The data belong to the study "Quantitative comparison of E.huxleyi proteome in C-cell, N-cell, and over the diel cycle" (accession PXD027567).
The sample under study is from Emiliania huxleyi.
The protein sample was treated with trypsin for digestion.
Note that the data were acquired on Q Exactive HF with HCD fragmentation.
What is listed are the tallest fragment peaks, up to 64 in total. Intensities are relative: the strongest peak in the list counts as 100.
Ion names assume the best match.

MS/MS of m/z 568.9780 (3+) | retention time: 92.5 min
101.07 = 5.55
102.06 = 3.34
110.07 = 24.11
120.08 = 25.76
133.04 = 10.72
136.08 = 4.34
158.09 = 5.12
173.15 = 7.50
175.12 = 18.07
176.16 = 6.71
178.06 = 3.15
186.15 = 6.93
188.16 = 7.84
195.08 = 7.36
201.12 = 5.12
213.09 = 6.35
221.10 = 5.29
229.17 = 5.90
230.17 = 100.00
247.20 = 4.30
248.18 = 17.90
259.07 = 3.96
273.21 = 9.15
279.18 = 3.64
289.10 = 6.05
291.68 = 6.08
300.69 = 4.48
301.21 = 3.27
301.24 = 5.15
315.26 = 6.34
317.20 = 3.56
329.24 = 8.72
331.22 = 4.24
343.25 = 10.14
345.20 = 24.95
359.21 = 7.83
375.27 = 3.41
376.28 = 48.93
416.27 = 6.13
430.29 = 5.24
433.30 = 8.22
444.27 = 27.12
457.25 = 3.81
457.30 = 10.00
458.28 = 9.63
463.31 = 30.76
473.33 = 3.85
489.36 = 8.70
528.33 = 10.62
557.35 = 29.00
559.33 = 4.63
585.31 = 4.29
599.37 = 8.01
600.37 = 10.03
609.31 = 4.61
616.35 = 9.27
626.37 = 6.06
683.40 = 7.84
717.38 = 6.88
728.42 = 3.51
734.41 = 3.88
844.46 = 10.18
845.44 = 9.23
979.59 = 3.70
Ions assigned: y1 +K[TMT6plex] at 376.28, y2 +S at 463.31, y3 +H at 600.37, y3++ at 300.69, b1 +[TMT6plex]-D at 345.20, b2 +V at 444.27, b3 +I at 557.35, b4 +C[Carbamidomethyl] at 717.38, b5 +Q at 845.44, y3-H2O++ at 291.68, y4-CH4SO at 683.40, a1 at 317.20, a2 at 416.27, imm(Q) at 101.07, imm(H) at 110.07, imm(C(cam)) at 133.04, whole tag at 230.17
First choice: [TMT6plex]-DVIC[Carbamidomethyl]QIM[Oxidation]HSK[TMT6plex]
Match probability: 99%
PTMs: a TMT 6/10/11-plex tag on the N-terminus, carbamidomethylation on C4, oxidation on M7 and a TMT 6/10/11-plex tag on K10; Molecular formula: C67[13C]8H127N17[15N]2O21S2; Precursor error: +1.0 ppm; Matched intensity: 52%; Cleavages seen: 8 of 9; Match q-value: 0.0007; Precursor neutral mass: 1703.912 Da